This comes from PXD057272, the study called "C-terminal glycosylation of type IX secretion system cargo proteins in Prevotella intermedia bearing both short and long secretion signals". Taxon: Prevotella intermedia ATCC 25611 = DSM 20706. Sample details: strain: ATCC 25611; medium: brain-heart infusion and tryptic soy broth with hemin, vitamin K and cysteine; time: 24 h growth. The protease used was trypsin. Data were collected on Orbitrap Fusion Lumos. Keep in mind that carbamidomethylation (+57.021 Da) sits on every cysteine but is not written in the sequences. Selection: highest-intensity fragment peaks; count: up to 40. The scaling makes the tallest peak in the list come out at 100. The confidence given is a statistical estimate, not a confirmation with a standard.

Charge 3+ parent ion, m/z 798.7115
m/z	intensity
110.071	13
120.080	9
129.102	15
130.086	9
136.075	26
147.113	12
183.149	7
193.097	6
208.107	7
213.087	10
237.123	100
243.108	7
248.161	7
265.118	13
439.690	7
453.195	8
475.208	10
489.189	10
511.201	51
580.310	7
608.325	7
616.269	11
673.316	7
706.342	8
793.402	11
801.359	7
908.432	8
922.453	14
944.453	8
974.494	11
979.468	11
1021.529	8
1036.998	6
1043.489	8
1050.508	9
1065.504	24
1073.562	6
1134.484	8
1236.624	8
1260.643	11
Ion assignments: 120.080 (F immonium) | 129.102 (y1-H2O) | 130.086 (y1-NH3) | 136.075 (Y immonium) | 147.113 (y1) | 237.123 (a2) | 243.108 (GGQ internal) | 248.161 (y2) | 265.118 (b2) | 608.325 (y6) | 793.402 (y8) | 908.432 (y9) | 944.453 (y18++) | 979.468 (y10) | 1036.998 (y20++) | 1050.508 (y11) | 1065.504 (y21++) | 1134.484 (b10) | 1260.643 (y13)
Call: TYGGQFTIDLPLAADANTGTTTK with a potassium ion in place of a proton (+37.956 Da); the site is not settled 90%
Measured neutral mass: 2393.113 Da